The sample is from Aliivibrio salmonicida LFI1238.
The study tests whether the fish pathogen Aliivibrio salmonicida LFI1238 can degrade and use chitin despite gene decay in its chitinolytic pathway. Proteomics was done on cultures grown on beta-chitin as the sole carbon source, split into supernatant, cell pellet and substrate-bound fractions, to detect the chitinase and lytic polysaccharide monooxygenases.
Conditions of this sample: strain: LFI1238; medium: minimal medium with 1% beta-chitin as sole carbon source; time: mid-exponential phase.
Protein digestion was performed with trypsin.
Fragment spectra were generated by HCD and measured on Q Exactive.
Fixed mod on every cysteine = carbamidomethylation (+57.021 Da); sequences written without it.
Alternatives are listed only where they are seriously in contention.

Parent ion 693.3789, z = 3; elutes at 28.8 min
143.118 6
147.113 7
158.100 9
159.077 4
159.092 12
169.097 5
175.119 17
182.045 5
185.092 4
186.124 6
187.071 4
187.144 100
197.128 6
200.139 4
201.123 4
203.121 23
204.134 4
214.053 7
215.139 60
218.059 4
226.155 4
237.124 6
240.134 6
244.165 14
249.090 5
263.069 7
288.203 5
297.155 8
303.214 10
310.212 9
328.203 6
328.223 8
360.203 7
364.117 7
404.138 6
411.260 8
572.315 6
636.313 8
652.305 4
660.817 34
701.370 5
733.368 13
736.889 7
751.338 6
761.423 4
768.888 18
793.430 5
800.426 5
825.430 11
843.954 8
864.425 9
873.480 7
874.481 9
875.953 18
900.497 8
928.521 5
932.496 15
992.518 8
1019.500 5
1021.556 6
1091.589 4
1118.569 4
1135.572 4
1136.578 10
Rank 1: TLLTLAGTSEVKLDAM(ox)DRK
Certainty: 0.99
Elemental formula: C88H156N24O31S
Error: +2.9 ppm
Intensity explained: 59%
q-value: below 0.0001
Source protein: DNA-directed RNA polymerase subunit beta (rpoB, B6ENR3)
Position in protein: 977-995
Order not shown by the fragments: T1-L2, G7-E10, A15-D17
Assigned peaks:
143.118 6 n/a
147.113 7 y1
158.100 9 n/a
159.077 4 internal GT
159.092 12 n/a
169.097 5 n/a
175.119 17 n/a
182.045 5 n/a
185.092 4 n/a
186.124 6 n/a
187.071 4 internal DA
187.144 100 a2
197.128 6 b2-H2O
200.139 4 n/a
201.123 4 n/a
203.121 23 n/a
204.134 4 n/a
214.053 7 n/a
215.139 60 b2
218.059 4 n/a
226.155 4 n/a
237.124 6 n/a
240.134 6 n/a
244.165 14 n/a
249.090 5 n/a
263.069 7 internal M(ox)D
288.203 5 n/a
297.155 8 n/a
303.214 10 y2
310.212 9 b3-H2O
328.203 6 n/a
328.223 8 b3
360.203 7 n/a
364.117 7 n/a
404.138 6 n/a
411.260 8 b4-H2O
572.315 6 y5-CH4SO
636.313 8 y5
652.305 4 n/a
660.817 34 n/a
701.370 5 y13-CH4SO^2
733.368 13 y13^2
736.889 7 y14-CH4SO^2
751.338 6 y6
761.423 4 n/a
768.888 18 y14^2
793.430 5 y15-CH4SO^2
800.426 5 y7-CH4SO
825.430 11 y15^2
843.954 8 y16-CH4SO^2
864.425 9 y7
873.480 7 n/a
874.481 9 n/a
875.953 18 y16^2
900.497 8 y17-CH4SO^2
928.521 5 y8-CH4SO
932.496 15 y17^2
992.518 8 y8
1019.500 5 n/a
1021.556 6 n/a
1091.589 4 y9
1118.569 4 n/a
1135.572 4 n/a
1136.578 10 n/a